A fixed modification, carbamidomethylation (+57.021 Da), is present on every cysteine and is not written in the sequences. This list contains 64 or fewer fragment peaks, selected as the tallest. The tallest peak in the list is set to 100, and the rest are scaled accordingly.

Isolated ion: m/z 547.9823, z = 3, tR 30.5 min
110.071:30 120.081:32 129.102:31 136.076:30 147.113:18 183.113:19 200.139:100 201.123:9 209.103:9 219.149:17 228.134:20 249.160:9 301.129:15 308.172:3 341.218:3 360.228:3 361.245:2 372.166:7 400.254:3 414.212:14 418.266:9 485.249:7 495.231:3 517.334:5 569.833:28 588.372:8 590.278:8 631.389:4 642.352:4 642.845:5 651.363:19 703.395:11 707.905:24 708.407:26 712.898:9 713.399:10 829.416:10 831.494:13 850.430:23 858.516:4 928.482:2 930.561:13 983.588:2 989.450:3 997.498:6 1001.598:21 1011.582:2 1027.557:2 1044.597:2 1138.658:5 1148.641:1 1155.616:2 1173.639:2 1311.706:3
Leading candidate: NIIYHAVKDAVGTLK - very high
PTMs: none
Elemental formula: C75H124N20O21
Error: +0.0 ppm
Bond coverage: 12 of 14
Protein: Lysine-specific demethylase 3B (KDM3B, Q7LBC6)
Protein positions: 1738-1752
Taxon: Homo sapiens
Explained peaks: 147.113 is y1 | 361.245 is y3 | 418.266 is y4 | 517.334 is y5 | 588.372 is y6 | 703.395 is y7 | 831.494 is y8 | 930.561 is y9 | 1001.598 is y10 | 1138.658 is y11 | 569.833 is y11²⁺ | 651.363 is y12²⁺ | 707.905 is y13²⁺ | 228.134 is b2 | 341.218 is b3 | 129.102 is y1-H2O | 400.254 is y4-H2O | 201.123 is y4-NH3²⁺ | 983.588 is y10-H2O | 642.352 is y12-H2O²⁺ | 642.845 is y12-NH3²⁺ | 200.139 is a2 | 209.103 is int. HA | 301.129 is int. YH | 308.172 is int. HAV | 372.166 is int. YHA | 414.212 is int. IYH | 485.249 is int. IYHA | 110.071 is imm H | 136.076 is imm Y | 708.407 is y13²⁺ 13C

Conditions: The sample derives from Homo sapiens. Proteins were digested with trypsin. Precursor fragmentation: HCD.